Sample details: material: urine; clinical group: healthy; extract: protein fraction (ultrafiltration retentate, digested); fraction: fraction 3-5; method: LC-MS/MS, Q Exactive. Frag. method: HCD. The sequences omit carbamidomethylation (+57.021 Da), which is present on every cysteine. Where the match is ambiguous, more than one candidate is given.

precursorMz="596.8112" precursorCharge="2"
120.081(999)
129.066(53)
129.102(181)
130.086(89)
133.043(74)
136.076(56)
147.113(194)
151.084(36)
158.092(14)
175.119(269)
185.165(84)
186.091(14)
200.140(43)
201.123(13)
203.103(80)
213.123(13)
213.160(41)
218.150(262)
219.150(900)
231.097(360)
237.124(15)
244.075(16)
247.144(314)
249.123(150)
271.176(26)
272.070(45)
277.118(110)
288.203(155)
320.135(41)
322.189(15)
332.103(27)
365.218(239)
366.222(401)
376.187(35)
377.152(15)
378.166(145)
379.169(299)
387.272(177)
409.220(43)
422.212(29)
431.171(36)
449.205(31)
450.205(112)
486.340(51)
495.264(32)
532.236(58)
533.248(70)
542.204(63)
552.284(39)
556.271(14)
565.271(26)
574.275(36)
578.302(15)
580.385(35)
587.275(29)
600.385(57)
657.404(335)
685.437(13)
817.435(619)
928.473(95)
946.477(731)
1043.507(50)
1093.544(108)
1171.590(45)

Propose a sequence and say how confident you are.
VFECGNVVLR
Assignment confidence: 99%
Not ruled out: n/a

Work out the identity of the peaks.
175.119 -> y1; 288.203 -> y2; 387.272 -> y3; 486.340 -> y4; 600.385 -> y5; 657.404 -> y6; 817.435 -> y7; 409.220 -> y7++; 946.477 -> y8; 1093.544 -> y9; 247.144 -> b2; 376.187 -> b3; 158.092 -> y1-NH3; 271.176 -> y2-NH3; 928.473 -> y8-H2O; 219.150 -> a2; 185.165 -> internal VL-CO; 213.160 -> internal VL; 249.123 -> internal FE-CO; 277.118 -> internal FE; 332.103 -> internal CGN; 431.171 -> internal CGNV; 120.081 -> F immonium; 133.043 -> C(cam) immonium

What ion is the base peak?
The peak at m/z 120.081 comes from F immonium, that is, the immonium ion of phenylalanine.

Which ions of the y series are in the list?
y1, y2, y3, y4, y5, y6, y7, y8 and y9.